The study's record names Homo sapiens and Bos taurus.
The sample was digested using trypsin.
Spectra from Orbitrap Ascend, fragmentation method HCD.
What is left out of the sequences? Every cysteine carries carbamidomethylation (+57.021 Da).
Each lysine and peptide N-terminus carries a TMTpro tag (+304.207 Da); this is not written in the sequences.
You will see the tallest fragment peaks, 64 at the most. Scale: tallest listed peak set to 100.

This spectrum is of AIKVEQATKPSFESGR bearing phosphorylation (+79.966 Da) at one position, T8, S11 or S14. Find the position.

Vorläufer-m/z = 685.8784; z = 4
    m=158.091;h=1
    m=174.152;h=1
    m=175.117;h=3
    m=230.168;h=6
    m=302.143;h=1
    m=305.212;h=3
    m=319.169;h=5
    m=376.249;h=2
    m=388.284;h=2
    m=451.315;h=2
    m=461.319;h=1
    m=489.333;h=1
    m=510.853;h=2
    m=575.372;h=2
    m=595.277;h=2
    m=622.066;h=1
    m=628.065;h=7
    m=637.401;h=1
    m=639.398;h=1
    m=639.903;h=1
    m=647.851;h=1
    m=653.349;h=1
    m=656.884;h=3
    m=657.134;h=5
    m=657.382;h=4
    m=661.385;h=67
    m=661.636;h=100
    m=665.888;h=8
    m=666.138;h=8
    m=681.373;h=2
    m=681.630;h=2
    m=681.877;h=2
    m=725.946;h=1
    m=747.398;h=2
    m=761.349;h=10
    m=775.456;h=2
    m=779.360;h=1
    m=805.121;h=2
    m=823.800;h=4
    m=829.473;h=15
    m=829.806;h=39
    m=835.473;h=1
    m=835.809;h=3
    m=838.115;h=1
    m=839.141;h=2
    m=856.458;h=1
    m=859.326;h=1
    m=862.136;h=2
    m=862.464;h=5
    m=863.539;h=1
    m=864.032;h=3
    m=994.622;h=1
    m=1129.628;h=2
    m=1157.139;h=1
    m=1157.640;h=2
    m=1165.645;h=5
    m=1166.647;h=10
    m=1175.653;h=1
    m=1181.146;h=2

Localization to S11 is in line with b9 3+ at 628.065 and y7 at 859.326; localization to T8 is not. There is a fit between y3 at 319.169 and y5 at 595.277 and S11, and none between y3 at 319.169 and y5 at 595.277 and S14. The modification is on S11: AIKVEQATKPS[Phospho]FESGR.

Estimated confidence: probable
Runners-up: AIKVEQAT[Phospho]KPSFESGR (outside chance)
Identified fragments (first sequence): y1-NH3 (158.091), y1 (175.117), y3-NH3 (302.143), whole tag (305.212), y3 (319.169), b1 (376.249), b3 2+ (461.319), b2 (489.333), b4 2+ (510.853), b5 2+ (575.372), y5 (595.277), b9 3+ (628.065), b6 2+ (639.398), b6 2+ 13C (639.903), y9-H3PO4 2+ (647.851), p-H3PO4 4+ (661.385), p-H3PO4 4+ 13C (661.636), p-H2O 4+ (681.373), p-NH3 4+ (681.630), p-NH3 4+ 13C (681.877), y11-H3PO4 2+ (747.398), y7-H3PO4 (761.349), y7 (859.326)